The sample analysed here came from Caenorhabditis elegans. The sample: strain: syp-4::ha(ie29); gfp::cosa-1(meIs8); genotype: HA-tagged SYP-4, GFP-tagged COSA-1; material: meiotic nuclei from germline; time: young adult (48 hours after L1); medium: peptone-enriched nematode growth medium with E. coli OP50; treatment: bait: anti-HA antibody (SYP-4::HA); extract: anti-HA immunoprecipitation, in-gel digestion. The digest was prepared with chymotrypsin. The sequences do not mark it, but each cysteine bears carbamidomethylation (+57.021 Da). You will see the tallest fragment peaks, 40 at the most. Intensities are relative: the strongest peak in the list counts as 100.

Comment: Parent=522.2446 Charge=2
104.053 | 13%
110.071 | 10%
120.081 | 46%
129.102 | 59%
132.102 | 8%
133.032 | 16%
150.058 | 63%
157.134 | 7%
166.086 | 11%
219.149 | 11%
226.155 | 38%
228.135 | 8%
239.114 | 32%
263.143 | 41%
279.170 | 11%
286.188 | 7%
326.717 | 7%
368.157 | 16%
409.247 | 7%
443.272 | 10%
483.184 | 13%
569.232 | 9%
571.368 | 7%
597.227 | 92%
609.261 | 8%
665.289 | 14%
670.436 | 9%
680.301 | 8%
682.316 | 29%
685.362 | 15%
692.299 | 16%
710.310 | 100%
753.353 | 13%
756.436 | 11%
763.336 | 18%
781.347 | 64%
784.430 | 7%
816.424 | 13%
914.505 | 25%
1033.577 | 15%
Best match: THEDNLALM - near certain, 99%
Modified residues: none
Elemental formula: C43H70N12O16S
Theoretical neutral mass: 1042.4753 Da
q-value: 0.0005
From protein: Mitochondrial-processing peptidase subunit beta (mppb-1, Q23295)
Taxon: Caenorhabditis elegans
Neutral mass: 1042.475 Da
Peptide ends: one end was not made by the enzyme
Peaks accounted for: y1+ at 150.058 | y2+ at 263.143 | b2+ at 239.114 | b3+ at 368.157 | b4+ at 483.184 | b5+ at 597.227 | b6+ at 710.310 | b7+ at 781.347 | b6-H2O+ at 692.299 | b7-H2O+ at 763.336 | a5+ at 569.232 | a6+ at 682.316 | a7+ at 753.353 | NL internal at 228.135 | M immonium at 104.053 | H immonium at 110.071